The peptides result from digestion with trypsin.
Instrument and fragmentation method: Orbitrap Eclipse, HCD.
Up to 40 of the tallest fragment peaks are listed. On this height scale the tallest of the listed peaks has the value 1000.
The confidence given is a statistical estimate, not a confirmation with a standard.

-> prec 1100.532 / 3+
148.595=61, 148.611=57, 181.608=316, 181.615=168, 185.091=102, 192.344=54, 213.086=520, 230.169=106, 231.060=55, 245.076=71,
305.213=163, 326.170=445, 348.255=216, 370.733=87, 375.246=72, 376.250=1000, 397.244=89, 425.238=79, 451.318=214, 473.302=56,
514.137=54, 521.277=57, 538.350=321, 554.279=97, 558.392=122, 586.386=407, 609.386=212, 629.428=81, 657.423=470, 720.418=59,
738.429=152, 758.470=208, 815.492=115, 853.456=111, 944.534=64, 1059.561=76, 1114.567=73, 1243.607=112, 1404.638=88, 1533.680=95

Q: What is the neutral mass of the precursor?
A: By the relation M = (m/z − 1.00728) × 3, M is 3298.574 Da.

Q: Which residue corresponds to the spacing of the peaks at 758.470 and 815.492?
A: Between the peaks lies a gap of 57.022, matching glycine (G), for which the residue mass is 57.021.

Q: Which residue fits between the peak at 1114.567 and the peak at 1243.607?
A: Subtraction gives 129.040, which matches the residue mass of glutamate (E) (129.043).

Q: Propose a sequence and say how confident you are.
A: (+304.21)-APLATGEDDDDEVPDLVENFDEASK(+304.21) (near certain)

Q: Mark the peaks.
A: int(PD-CO) (185.091), int(PD) (213.086), int(DD) (231.060), int(ED) (245.076), intact tag (305.213), int(EVP) (326.170), a1 (348.255), b1 (376.250), int(VPDL) (425.238), y1 (451.318), b2 (473.302), y2 (538.350), int(PDLVE) (554.279), a3 (558.392), b3 (586.386), y3 (609.386), a4 (629.428), b4 (657.423), y4-H2O (720.418), y4 (738.429), b5 (758.470), b6 (815.492), y5 (853.456), b7 (944.534), b8 (1059.561), y7 (1114.567), y8 (1243.607), b11 (1404.638), b12 (1533.680)

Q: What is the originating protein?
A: Transcription factor BTF3 (BTF3, P20290), residues 178 to 202.

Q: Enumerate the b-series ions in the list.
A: b1, b2, b3, b4, b5, b6, b7, b8, b11 and b12.

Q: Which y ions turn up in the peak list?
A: y1, y2, y3, y4, y5, y7 and y8.